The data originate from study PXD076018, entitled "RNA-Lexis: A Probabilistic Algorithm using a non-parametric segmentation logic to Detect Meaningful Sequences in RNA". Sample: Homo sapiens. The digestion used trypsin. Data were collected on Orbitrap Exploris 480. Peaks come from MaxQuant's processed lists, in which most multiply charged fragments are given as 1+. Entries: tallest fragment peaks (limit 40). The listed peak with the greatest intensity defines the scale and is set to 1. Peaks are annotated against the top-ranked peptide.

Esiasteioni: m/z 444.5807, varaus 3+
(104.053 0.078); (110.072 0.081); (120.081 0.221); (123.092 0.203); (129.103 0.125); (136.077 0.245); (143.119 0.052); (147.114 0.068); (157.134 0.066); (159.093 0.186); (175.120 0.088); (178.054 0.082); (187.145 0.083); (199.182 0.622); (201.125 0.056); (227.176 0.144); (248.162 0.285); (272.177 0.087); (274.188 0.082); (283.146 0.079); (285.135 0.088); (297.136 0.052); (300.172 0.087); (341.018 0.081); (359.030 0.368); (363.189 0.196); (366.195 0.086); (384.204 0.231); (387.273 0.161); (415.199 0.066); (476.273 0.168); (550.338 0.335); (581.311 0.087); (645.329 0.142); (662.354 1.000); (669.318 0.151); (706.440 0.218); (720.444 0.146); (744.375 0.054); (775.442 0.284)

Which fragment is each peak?
175.120 → y1
274.188 → y2
387.273 → y3
550.338 → y4
720.444 → y6
285.135 → b2
384.204 → b3
669.318 → b6
366.195 → b3-18
104.053 → imm. M
110.072 → imm. H
120.081 → imm. F
136.077 → imm. Y

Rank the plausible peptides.
HFVPMGLYIVR, 99%